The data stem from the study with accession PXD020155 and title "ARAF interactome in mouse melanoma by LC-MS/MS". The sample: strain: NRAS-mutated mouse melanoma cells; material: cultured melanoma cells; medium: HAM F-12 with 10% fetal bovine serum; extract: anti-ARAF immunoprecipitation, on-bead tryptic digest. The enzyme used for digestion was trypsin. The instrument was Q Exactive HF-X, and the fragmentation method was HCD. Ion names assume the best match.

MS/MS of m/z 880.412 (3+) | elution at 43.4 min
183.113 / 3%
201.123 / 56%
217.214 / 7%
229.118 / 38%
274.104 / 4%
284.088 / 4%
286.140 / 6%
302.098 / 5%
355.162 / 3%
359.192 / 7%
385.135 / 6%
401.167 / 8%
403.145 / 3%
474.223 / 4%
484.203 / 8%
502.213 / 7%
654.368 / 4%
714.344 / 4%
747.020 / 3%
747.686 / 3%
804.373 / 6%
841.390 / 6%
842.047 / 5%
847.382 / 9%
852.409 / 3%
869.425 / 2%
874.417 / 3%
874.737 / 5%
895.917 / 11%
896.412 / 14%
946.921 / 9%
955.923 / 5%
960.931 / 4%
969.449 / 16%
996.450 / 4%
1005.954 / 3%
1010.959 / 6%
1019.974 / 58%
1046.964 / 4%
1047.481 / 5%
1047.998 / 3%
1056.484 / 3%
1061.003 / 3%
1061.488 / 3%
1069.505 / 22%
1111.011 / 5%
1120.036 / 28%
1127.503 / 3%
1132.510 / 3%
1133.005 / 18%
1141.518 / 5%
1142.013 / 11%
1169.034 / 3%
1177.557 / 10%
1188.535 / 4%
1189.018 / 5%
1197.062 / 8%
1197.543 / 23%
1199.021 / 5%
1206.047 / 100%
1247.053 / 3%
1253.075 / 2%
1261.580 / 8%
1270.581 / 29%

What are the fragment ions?
359.19 is y3 +PDK, 714.34 is y12++, 852.41 is y14++ +FE, 895.92 is y15++ +S, 969.45 is y16++ +F, 1019.97 is y17++ +T, 1069.51 is y18++ +V, 1120.04 is y19++ +T, 1177.56 is y20++ +D, 1206.05 is y21++ +G, 804.37 is y21+++, 1270.58 is y22++ +E, 847.38 is y22+++, 229.12 is b2 +VE, 286.14 is b3 +G, 401.17 is b4 +D, 502.21 is b5 +T, 1247.05 is b22++, 960.93 is y16-NH3++, 1010.96 is y17-H2O++, 1061.00 is y18-NH3++, 1111.01 is y19-H2O++, 1169.03 is y20-NH3++, 1197.06 is y21-H2O++, 1197.54 is y21-NH3++, 1261.58 is y22-H2O++, 484.20 is b5-H2O, 1132.51 is b20-NH3++, 201.12 is a2, 874.42 is parent-H2O+++, 874.74 is parent-NH3+++, 274.10 is int. GDT, 284.09 is int. EGD-H2O, 302.10 is int. EGD, 403.15 is int. EGDT, 896.41 is y15++ M+1

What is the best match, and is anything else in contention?
VEGDTVTFSFEMRSGREHNTPDK - very high, 99%